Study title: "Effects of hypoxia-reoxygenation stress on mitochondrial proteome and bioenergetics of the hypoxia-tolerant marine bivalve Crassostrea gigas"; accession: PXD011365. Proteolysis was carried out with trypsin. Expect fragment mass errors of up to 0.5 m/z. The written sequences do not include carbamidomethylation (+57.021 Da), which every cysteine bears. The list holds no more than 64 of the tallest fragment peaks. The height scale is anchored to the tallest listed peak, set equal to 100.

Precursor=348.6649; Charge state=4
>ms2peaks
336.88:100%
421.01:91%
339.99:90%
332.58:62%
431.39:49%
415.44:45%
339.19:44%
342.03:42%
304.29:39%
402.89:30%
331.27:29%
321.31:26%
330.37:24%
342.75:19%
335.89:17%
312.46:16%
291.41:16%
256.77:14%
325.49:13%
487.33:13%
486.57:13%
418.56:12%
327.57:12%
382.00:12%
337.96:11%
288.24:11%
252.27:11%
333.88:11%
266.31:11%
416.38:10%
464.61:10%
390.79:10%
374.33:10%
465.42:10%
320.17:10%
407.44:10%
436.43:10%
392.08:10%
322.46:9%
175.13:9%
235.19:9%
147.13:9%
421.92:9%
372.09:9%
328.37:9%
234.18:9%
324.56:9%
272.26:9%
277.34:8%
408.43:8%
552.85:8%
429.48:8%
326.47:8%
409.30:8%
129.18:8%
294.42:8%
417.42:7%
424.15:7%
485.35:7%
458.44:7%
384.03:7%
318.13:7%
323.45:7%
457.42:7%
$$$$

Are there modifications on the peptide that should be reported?
Nope.

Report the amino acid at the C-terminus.
K, lysine.

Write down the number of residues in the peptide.
A total of 11 residues.

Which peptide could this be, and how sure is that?
  MRDQGYEDHLK (near certain, 99%)

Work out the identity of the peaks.
y_1 = 147.13 | y_5^2 = 321.31 | y_6^2 = 402.89 | y_7^2 = 431.39 | y_9^2 = 552.85 | y_10^3 = 421.01 | b_2 = 288.24 | b_4^2 = 266.31 | y_1-18 = 129.18

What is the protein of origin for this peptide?
Novel STAND NTPase 3 domain-containing protein (A0A8W8JQM0), residues 341 to 351.

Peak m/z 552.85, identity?
m/z: 552.85 | Ion: y_9^2 | Description: the last 9 residues (DQGYEDHLK), charge 2+

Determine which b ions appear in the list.
b2 and b4.